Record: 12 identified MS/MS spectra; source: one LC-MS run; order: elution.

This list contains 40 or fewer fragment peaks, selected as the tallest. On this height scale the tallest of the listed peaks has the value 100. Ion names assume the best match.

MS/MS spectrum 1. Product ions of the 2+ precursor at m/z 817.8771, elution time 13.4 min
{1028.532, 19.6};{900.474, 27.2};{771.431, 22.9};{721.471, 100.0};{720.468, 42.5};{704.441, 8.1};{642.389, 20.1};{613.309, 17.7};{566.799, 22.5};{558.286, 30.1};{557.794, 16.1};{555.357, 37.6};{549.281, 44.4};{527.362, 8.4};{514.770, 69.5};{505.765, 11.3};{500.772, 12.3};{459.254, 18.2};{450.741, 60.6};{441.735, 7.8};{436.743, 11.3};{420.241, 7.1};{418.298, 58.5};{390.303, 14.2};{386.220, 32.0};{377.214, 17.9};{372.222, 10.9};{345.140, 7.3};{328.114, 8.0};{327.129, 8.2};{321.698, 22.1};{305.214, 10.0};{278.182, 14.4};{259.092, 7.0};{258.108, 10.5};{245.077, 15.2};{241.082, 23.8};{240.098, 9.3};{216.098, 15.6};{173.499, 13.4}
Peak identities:
* 418.30 = b1 +(tmtpro)-I
* 555.36 = b2 +H
* 642.39 = b3 +S
* 771.43 = b4 +E
* 900.47 = b5 +E
* 450.74 = b5^2+
* 1028.53 = b6 +Q
* 514.77 = b6^2+
* 558.29 = b7^2+ +S
* 245.08 = y2-H2O
* 441.74 = b5-H2O^2+
* 505.77 = b6-H2O^2+
* 549.28 = b7-H2O^2+
* 613.31 = b8-H2O^2+
* 390.30 = a1
* 527.36 = a2
* 216.10 = int(QS)
* 240.10 = int(EQ-H2O)
* 241.08 = int(EE-H2O)
* 258.11 = int(EQ)
* 259.09 = int(EE)
* 327.13 = int(EQS-H2O)
* 345.14 = int(EQS)
* 305.21 = intact tag
ID: (tmtpro)-IHSEEQSQEED
Match confidence: 0.99
Molecular formula: C60[13C]7H104N16[15N]2O29; Calculated mass: 1633.7392 Da; Explained intensity: 61%; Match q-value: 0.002; Protein match: Zinc finger protein 37 (Zfp37, A0A8I6AAE9); Taxon: Rattus norvegicus; Residues whose order the peaks leave open: Q8-D11

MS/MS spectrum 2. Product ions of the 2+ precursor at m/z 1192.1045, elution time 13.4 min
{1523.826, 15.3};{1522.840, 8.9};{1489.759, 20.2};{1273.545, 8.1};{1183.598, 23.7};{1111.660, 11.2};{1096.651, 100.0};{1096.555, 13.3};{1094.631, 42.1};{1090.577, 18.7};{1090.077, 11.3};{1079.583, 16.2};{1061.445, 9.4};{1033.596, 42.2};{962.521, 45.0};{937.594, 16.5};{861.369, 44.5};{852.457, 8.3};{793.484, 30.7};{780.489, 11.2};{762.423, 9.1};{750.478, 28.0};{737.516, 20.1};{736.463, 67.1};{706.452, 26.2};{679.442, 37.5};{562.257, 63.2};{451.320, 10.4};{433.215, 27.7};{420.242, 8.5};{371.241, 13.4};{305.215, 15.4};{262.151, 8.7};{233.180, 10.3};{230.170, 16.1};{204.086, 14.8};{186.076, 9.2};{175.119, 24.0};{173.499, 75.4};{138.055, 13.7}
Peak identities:
* 175.12 = y1 +R
* 262.15 = y2 +S
* 433.22 = y4 +GN
* 562.26 = y5 +E
* 861.37 = y8 +PSD
* 1061.45 = y10 +AE
* 737.52 = b1 +(tmtpro)-K(tmtpro)
* 937.59 = b3 +AE
* 1111.66 = b5 +SS
* 1522.84 = b9
* 1094.63 = b5-NH3
* 1183.60 = p-NH3^2+
* 305.22 = intact tag
ID: (tmtpro)-K(tmtpro)AESSPNAEPSDEGNSR
Match confidence: 0.99
Molecular formula: C85[13C]14H161N25[15N]4O38; Calculated mass: 2382.1908 Da; Explained intensity: 32%; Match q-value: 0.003; Protein match: SPARC-like protein 1 (Sparcl1, P24054); Taxon: Rattus norvegicus; Residues whose order the peaks leave open: A2-E3, P6-N7, A8-E9, P10-D12, G14-N15

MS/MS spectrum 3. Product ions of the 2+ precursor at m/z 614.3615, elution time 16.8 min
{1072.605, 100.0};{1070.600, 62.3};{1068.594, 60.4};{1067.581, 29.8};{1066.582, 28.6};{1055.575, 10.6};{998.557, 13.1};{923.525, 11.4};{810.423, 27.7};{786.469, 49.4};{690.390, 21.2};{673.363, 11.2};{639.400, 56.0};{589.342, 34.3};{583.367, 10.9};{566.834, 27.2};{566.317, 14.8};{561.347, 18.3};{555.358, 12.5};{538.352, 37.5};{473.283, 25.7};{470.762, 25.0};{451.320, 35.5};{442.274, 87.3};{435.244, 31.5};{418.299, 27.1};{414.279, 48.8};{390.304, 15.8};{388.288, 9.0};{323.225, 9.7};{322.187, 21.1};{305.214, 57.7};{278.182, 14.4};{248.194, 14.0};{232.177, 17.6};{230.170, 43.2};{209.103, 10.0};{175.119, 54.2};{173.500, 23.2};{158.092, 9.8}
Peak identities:
* 175.12 = y1 +R
* 473.28 = y4 +NAI
* 673.36 = y6 +AE
* 810.42 = y7 +H
* 418.30 = b1 +(tmtpro)-I
* 555.36 = b2 +H
* 435.24 = b5^2+ +AEN
* 470.76 = b6^2+ +A
* 158.09 = y1-NH3
* 390.30 = a1
* 305.21 = intact tag
ID: (tmtpro)-IHAENAIR
Match confidence: 0.99
Molecular formula: C47[13C]7H91N15[15N]2O15; Calculated mass: 1226.7056 Da; Explained intensity: 24%; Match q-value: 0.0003; Residues whose order the peaks leave open: A3-E4

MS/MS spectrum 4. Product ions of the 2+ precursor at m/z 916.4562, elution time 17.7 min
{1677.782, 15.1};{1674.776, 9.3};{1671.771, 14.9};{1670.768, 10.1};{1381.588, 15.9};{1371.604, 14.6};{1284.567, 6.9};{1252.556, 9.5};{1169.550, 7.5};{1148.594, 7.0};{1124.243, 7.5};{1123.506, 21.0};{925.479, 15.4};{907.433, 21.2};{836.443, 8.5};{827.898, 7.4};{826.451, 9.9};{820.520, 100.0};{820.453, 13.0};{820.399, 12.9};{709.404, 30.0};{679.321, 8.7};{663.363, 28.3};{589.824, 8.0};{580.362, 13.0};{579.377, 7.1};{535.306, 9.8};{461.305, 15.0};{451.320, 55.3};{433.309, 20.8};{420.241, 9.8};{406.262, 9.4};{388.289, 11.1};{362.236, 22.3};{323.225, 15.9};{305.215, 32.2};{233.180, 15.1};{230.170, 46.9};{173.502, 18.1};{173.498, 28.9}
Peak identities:
* 451.32 = y1 +K(tmtpro)
* 580.36 = y2 +E
* 709.40 = y3 +E
* 925.48 = y5 +TD
* 1169.55 = y7 +ED
* 1284.57 = y8 +D
* 1371.60 = y9 +S
* 362.24 = b1 +(tmtpro)-G
* 461.31 = b2 +V
* 663.36 = b4 +SD
* 907.43 = b6 +ED
* 1123.51 = b8 +TD
* 1252.56 = b9 +E
* 1381.59 = b10 +E
* 433.31 = a2
* 305.22 = intact tag
ID: (tmtpro)-GVSDEDTDEEK(tmtpro)
Match confidence: 0.99
Molecular formula: C63[13C]14H124N14[15N]4O32; Calculated mass: 1830.8980 Da; Explained intensity: 45%; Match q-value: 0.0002; Protein match: RAB GTPase activating protein 1 (Rabgap1, D3ZX42); Taxon: Rattus norvegicus; Residues whose order the peaks leave open: E5-D6, T7-D8

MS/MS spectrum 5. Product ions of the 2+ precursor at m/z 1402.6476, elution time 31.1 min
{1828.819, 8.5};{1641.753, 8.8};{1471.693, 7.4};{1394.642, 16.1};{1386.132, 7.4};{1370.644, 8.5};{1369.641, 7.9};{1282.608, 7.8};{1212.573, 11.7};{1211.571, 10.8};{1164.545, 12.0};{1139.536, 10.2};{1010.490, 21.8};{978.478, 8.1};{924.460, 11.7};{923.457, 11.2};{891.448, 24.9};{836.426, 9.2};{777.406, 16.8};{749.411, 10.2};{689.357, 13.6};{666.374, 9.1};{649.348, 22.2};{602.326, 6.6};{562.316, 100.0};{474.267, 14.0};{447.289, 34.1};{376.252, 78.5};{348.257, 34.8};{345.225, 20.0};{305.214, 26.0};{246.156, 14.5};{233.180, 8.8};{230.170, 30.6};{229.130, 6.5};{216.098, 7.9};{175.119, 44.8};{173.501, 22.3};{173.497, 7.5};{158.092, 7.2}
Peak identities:
* 175.12 = y1 +R
* 246.16 = y2 +A
* 345.23 = y3 +V
* 474.27 = y4 +E
* 602.33 = y5 +Q
* 689.36 = y6 +S
* 836.43 = y7 +F
* 923.46 = y8 +S
* 1010.49 = y9 +S
* 1139.54 = y10 +E
* 376.25 = b1 +(tmtpro)-A
* 447.29 = b2 +A
* 562.32 = b3 +D
* 649.35 = b4 +S
* 777.41 = b5 +Q
* 891.45 = b6 +N
* 978.48 = b7 +S
* 1164.55 = b9 +GE
* 158.09 = y1-NH3
* 229.13 = y2-NH3
* 348.26 = a1
* 749.41 = a5
* 216.10 = int(SQ)
* 305.21 = intact tag
* 924.46 = y8 isotope
ID: (tmtpro)-AADSQNSGEGNTSAAESSFSQEVAR
Match confidence: 0.99
Molecular formula: C106[13C]7H179N33[15N]2O48; Calculated mass: 2803.2817 Da; Explained intensity: 77%; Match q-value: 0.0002; Protein match: Nucleoprotein TPR (Tpr, F1MA98); Taxon: Rattus norvegicus; Residues whose order the peaks leave open: G8-E9, G10-A15

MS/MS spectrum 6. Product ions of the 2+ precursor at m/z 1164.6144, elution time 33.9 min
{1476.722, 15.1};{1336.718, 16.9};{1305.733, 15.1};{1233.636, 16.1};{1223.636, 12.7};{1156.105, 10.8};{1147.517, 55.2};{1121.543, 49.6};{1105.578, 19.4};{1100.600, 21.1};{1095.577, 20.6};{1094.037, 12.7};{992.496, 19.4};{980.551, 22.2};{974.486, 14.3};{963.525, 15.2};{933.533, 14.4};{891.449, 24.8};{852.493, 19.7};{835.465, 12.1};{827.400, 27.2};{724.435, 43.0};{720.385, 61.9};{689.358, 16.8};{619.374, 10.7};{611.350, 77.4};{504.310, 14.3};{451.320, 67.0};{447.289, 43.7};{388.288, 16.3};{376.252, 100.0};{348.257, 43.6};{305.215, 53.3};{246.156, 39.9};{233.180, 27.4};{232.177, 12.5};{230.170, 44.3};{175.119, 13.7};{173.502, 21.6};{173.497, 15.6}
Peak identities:
* 451.32 = y1 +K(tmtpro)
* 611.35 = y2 +C(cam)
* 724.44 = y3 +L
* 852.49 = y4 +Q
* 980.55 = y5 +Q
* 1095.58 = y6 +D
* 1223.64 = y7 +Q
* 1336.72 = y8 +L
* 376.25 = b1 +(tmtpro)-A
* 447.29 = b2 +A
* 504.31 = b3 +G
* 720.39 = b5 +TD
* 891.45 = b7 +GN
* 992.50 = b8 +T
* 1105.58 = b9 +L
* 1233.64 = b10 +Q
* 1476.72 = b12 +DQ
* 835.47 = y4-NH3
* 963.53 = y5-NH3
* 974.49 = b8-H2O
* 348.26 = a1
* 1156.11 = p-NH3^2+
* 305.22 = intact tag
ID: (tmtpro)-AAGTDGNTLQDQQLC(cam)K(tmtpro)
Match confidence: 0.99
Molecular formula: C84[13C]14H164N24[15N]4O34S; Calculated mass: 2327.2037 Da; Explained intensity: 64%; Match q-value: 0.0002; Protein match: ArfGAP with RhoGAP domain, ankyrin repeat and PH domain 2 (Arap2, A0ABK0LIB6); Taxon: Rattus norvegicus; Residues whose order the peaks leave open: T4-D5, G6-N7

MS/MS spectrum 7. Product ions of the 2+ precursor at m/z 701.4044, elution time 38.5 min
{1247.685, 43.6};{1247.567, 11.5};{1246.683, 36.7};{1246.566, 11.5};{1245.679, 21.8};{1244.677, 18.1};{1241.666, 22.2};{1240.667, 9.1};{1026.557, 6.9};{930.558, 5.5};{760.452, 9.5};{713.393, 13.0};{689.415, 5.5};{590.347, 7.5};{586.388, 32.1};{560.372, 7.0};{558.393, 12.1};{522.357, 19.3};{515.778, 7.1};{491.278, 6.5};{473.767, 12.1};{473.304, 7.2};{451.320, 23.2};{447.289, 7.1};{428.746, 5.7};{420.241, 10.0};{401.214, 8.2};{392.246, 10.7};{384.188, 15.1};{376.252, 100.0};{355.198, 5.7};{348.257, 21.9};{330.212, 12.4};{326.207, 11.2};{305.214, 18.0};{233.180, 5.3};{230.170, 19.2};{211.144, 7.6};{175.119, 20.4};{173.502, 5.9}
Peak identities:
* 175.12 = y1 +R
* 401.21 = y3 +PE
* 713.39 = y7
* 1026.56 = y10 +ALE
* 376.25 = b1 +(tmtpro)-A
* 447.29 = b2 +A
* 560.37 = b3 +L
* 689.42 = b4 +E
* 760.45 = b5 +A
* 930.56 = b7 +VA
* 384.19 = y3-NH3
* 348.26 = a1
* 305.21 = intact tag
ID: (tmtpro)-AALEAVAAPER
Match confidence: 0.99
Molecular formula: C55[13C]7H105N15[15N]2O19; Calculated mass: 1400.7948 Da; Explained intensity: 38%; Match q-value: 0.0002; Protein match: RING-type E3 ubiquitin transferase (Zfp598, D3ZR64); Taxon: Rattus norvegicus; Residues whose order the peaks leave open: V6-A7, P9-E10

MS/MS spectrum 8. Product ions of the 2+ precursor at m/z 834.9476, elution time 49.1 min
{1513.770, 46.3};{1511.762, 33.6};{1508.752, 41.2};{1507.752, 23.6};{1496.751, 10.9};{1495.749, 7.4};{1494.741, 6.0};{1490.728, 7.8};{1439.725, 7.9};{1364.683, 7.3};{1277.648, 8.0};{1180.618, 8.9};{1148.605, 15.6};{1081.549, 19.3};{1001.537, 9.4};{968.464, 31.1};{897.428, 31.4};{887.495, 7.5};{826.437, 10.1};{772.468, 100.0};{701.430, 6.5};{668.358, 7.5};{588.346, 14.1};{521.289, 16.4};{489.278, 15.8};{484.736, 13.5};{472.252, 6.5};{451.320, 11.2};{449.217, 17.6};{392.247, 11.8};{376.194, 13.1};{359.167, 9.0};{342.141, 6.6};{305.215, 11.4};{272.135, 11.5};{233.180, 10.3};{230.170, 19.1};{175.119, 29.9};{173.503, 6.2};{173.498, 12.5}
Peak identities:
* 175.12 = y1 +R
* 376.19 = y3 +SN
* 489.28 = y4 +I
* 588.35 = y5 +V
* 701.43 = y6 +I
* 772.47 = y7 +A
* 887.50 = y8 +D
* 1001.54 = y9 +N
* 1148.61 = y10 +F
* 1277.65 = y11 +E
* 392.25 = b1 +(tmtpro)-S
* 521.29 = b2 +E
* 668.36 = b3 +F
* 897.43 = b5 +ND
* 968.46 = b6 +A
* 1081.55 = b7 +I
* 1180.62 = b8 +V
* 272.14 = y2-NH3
* 359.17 = y3-NH3
* 472.25 = y4-NH3
* 826.44 = p-NH3^2+
* 305.22 = intact tag
ID: (tmtpro)-SEFNDAIVISNR
Match confidence: 0.99
Molecular formula: C66[13C]7H118N18[15N]2O24; Calculated mass: 1667.8803 Da; Explained intensity: 58%; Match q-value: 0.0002; Protein match: Neuralized-like protein 4 (Neurl4, D4A198); Taxon: Rattus norvegicus; Residues whose order the peaks leave open: S10-N11

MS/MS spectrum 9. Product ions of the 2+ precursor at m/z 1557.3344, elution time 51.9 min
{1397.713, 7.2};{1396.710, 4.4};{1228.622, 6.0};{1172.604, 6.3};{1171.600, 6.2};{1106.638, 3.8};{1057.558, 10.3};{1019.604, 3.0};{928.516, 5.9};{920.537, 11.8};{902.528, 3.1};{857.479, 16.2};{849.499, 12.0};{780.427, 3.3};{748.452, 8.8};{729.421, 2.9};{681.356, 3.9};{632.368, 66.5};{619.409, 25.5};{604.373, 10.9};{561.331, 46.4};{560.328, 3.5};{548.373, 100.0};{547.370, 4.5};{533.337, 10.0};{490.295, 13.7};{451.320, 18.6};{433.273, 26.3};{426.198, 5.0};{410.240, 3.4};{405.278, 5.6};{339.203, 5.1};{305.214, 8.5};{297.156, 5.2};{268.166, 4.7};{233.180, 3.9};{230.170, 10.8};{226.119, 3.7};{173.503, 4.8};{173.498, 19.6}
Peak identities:
* 451.32 = y1 +K(tmtpro)
* 548.37 = y2 +P
* 619.41 = y3 +A
* 748.45 = y4 +E
* 849.50 = y5 +T
* 920.54 = y6 +A
* 1019.60 = y7 +V
* 1106.64 = y8 +S
* 433.27 = b1 +(tmtpro)-Q
* 490.30 = b2 +G
* 561.33 = b3 +A
* 632.37 = b4 +A
* 729.42 = b5 +P
* 857.48 = b6 +Q
* 928.52 = b7 +A
* 1057.56 = b8 +E
* 1171.60 = b9 +N
* 1228.62 = b10 +G
* 1396.71 = b12 +PA
* 902.53 = y6-H2O
* 405.28 = a1
* 533.34 = a3
* 604.37 = a4
* 226.12 = int(PQ)
* 268.17 = int(PGL)
* 297.16 = int(APQ)
* 339.20 = int(APGL)
* 410.24 = int(PGLAA)
* 426.20 = int(PQAE)
* 305.21 = intact tag
* 1172.60 = b9 isotope
* 1397.71 = b12 isotope
ID: (tmtpro)-QGAAPQAENGPAPGLAATTSVATEAPK(tmtpro)
Match confidence: 0.99
Molecular formula: C122[13C]14H223N33[15N]4O45; Calculated mass: 3112.6650 Da; Explained intensity: 90%; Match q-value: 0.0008; Protein match: Spliceosome associated factor 3, U4/U6 recycling protein (Sart3, D3ZAS8); Taxon: Rattus norvegicus; Residues whose order the peaks leave open: P11-A12, P13-T19

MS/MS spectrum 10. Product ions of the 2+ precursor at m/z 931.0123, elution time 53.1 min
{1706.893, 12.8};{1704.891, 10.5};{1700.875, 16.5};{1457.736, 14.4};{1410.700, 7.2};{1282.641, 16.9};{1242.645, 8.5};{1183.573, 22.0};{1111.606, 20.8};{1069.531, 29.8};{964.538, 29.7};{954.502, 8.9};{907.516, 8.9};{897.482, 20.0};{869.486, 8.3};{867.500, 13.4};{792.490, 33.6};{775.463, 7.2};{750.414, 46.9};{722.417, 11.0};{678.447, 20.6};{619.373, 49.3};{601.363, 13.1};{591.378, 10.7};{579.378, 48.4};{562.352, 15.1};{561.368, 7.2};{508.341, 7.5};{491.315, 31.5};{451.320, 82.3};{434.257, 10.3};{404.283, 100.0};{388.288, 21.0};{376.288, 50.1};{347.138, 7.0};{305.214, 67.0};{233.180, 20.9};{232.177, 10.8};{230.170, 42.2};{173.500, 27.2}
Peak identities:
* 451.32 = y1 +K(tmtpro)
* 579.38 = y2 +Q
* 678.45 = y3 +V
* 792.49 = y4 +N
* 907.52 = y5 +D
* 964.54 = y6 +G
* 1111.61 = y7 +F
* 1242.65 = y8 +M
* 1457.74 = y10 +SQ
* 404.28 = b1 +(tmtpro)-V
* 491.32 = b2 +S
* 619.37 = b3 +Q
* 750.41 = b4 +M
* 897.48 = b5 +F
* 954.50 = b6 +G
* 1069.53 = b7 +D
* 1183.57 = b8 +N
* 1282.64 = b9 +V
* 1410.70 = b10 +Q
* 561.37 = y2-H2O
* 562.35 = y2-NH3
* 775.46 = y4-NH3
* 601.36 = b3-H2O
* 376.29 = a1
* 591.38 = a3
* 722.42 = a4
* 869.49 = a5
* 347.14 = int(SQM)
* 305.21 = intact tag
ID: (tmtpro)-VSQMFGDNVQK(tmtpro)
Match confidence: 0.99
Molecular formula: C69[13C]14H135N17[15N]4O24S; Calculated mass: 1860.0061 Da; Explained intensity: 80%; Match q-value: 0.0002; Protein match: Apolipoprotein A-IV (Apoa4, P02651); Taxon: Rattus norvegicus; Residues whose order the peaks leave open: none

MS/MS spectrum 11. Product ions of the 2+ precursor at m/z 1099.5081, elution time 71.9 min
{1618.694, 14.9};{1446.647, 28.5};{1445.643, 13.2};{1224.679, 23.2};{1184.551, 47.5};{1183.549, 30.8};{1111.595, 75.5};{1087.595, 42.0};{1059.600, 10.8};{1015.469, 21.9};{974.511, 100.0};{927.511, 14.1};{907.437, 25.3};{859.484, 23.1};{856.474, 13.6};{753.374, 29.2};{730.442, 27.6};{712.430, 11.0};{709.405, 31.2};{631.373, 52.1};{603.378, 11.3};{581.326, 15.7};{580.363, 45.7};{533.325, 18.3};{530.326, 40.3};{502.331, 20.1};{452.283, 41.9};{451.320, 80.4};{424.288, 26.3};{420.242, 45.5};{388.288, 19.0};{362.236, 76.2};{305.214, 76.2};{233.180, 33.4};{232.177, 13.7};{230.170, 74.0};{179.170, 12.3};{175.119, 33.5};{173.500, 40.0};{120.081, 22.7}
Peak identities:
* 175.12 = y1 +R
* 907.44 = y8
* 1183.55 = y10 +FE
* 1445.64 = y12 +FD
* 452.28 = b1 +(tmtpro)-F
* 581.33 = b2 +E
* 753.37 = b4 +GD
* 1015.47 = b6 +FD
* 424.29 = a1
* 120.08 = imm(F)
* 305.21 = intact tag
ID: (tmtpro)-FEGDFDFESANAQFNR
Match confidence: 0.90
Molecular formula: C92[13C]7H137N23[15N]2O32; Calculated mass: 2197.0037 Da; Explained intensity: 24%; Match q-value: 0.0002; Protein match: LSM family member 14B (Lsm14b, A0A0G2JZY0); Taxon: Rattus norvegicus; Residues whose order the peaks leave open: G3-D4, F5-D6, F7-E8, S9-N15
Probable co-eluting peptide: (tmtpro)-GPATVEDLPSAFEEK(tmtpro) (2+, m/z 1099.59): y1 451.32, b3 530.33, y2 580.36, b4 631.37, y3 709.41, b5 730.44, y4 856.47, b6 859.48, y5 927.51, b7 974.51, b8 1087.60, y7 1111.60, y8 1224.68

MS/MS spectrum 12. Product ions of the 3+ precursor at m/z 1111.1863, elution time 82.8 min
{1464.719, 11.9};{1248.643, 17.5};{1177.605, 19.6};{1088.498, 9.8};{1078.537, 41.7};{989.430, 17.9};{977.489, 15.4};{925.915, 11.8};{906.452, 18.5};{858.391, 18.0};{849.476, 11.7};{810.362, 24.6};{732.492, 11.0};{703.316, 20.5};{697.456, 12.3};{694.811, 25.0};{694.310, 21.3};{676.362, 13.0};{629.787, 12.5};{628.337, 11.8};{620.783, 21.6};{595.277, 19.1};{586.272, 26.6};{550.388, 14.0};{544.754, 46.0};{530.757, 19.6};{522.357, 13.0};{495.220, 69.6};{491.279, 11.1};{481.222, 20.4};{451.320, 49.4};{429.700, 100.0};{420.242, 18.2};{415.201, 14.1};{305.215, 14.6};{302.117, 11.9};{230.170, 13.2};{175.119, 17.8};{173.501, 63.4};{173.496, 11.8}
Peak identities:
* 175.12 = y1 +R
* 676.36 = y6
* 906.45 = y8 +TE
* 977.49 = y9 +A
* 1078.54 = y10 +T
* 1177.61 = y11 +V
* 1248.64 = y12 +A
* 1464.72 = y14 +SE
* 420.24 = b1 +(tmtpro)-D
* 491.28 = b2 +A
* 628.34 = b3 +H
* 858.39 = b5 +DD
* 429.70 = b5^2+
* 989.43 = b6 +M
* 495.22 = b6^2+
* 1088.50 = b7 +V
* 544.75 = b7^2+
* 595.28 = b8^2+ +T
* 703.32 = b10^2+ +SE
* 810.36 = b12^2+ +VD
* 586.27 = b8-H2O^2+
* 629.79 = b9-H2O^2+
* 694.31 = b10-H2O^2+
* 305.22 = intact tag
* 694.81 = b10-H2O^2+ isotope
ID: (tmtpro)-DAHDDMVTSEVDFTSEAVTATETSEALR
Match confidence: 0.99
Molecular formula: C132[13C]7H220N34[15N]2O56S; Calculated mass: 3330.5370 Da; Explained intensity: 68%; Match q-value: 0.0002; Protein match: A-kinase anchor protein 12 (Akap12, Q5QD51); Taxon: Rattus norvegicus; Residues whose order the peaks leave open: S9-E10, V11-D12, F13-T14, S15-E16, T21-E22, T23-L27

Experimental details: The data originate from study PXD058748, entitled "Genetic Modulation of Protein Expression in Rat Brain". The specimen is from Rattus norvegicus. Conditions of this sample: material: whole brain. Peptides were produced with trypsin as the protease. Which instrument and fragmentation? Orbitrap Fusion and HCD.